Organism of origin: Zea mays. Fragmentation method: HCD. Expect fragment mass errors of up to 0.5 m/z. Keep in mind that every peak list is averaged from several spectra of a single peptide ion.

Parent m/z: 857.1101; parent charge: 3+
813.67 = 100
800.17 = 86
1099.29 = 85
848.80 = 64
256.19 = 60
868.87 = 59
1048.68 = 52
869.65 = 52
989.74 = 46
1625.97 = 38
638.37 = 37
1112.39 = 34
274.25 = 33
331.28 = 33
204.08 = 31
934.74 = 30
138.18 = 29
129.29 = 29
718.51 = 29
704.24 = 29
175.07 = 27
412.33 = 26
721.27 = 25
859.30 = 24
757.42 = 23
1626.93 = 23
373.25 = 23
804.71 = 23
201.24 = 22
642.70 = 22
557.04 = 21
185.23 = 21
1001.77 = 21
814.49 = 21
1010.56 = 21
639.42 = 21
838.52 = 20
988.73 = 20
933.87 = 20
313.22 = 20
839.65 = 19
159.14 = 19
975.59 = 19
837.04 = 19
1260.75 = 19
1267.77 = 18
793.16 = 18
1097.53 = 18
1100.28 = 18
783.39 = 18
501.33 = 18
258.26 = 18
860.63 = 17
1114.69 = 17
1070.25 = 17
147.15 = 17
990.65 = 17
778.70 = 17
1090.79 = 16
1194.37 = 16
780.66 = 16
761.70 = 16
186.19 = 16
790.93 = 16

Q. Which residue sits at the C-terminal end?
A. Lysine (K).

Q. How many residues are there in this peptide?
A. Peptide length = 23 residues.

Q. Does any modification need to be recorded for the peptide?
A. Nope.

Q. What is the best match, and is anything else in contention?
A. SSVVTTQIQPLGVFHHAEPEHQK [99%]

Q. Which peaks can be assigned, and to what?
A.
y1 147.15
y3 412.33
y5 638.37
y7 838.52
y8 975.59
y9 1112.39
y9++ 557.04
y14 1625.97
y14++ 813.67
y16++ 933.87
y18++ 1048.68
y19++ 1099.29
b2 175.07
b3 274.25
b4 373.25
y2-NH3 258.26
y14-H2O++ 804.71
b3-H2O 256.19
y5 13C 639.42
y14 13C 1626.93

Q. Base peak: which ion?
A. At m/z 813.67 the ion is y14++, which denotes the last 14 residues (PLGVFHHAEPEHQK), charge 2+.